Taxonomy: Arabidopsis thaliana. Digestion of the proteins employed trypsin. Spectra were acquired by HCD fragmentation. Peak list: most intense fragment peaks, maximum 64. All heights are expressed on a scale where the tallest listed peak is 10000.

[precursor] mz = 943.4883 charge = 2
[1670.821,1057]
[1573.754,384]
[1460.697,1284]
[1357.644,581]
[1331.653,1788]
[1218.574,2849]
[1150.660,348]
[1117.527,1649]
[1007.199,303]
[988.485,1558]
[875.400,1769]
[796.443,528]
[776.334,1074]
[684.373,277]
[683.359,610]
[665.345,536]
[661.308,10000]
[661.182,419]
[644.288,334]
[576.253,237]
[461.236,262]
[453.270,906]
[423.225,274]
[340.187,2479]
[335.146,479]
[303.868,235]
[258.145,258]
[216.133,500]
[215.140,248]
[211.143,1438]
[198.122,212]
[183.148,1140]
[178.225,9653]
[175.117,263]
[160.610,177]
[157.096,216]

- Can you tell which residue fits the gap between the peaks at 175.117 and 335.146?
  With a residue mass of 160.031, cysteine (C) with carbamidomethylation matches the gap of 160.029.

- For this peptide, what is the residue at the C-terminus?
  Arginine, i.e. R.

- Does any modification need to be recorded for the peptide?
  Yes, record carbamidomethylation on C15.

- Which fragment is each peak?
  175.12 is y1 | 335.15 is y2 | 661.31 is y5 | 776.33 is y6 | 875.40 is y7 | 988.49 is y8 | 1117.53 is y9 | 1218.57 is y10 | 1331.65 is y11 | 1460.70 is y12 | 1670.82 is y14 | 216.13 is b2 | 644.29 is y5-NH3 | 198.12 is b2-H2O | 183.15 is int PL-CO | 211.14 is int PL | 215.14 is int LT | 340.19 is int PLE | 453.27 is int PLEL | 683.36 is int PLELTE

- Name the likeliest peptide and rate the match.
    SKPLELTEIVDPTQC(+57.02)R [99%]

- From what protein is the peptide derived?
  Topless-related protein 2 (TPR2, Q9LRZ0), residues 739 to 754; number of other genes with the same peptide: 1.

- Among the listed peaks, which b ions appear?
  b2.

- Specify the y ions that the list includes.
  y1, y2, y5, y6, y7, y8, y9, y10, y11, y12 and y14.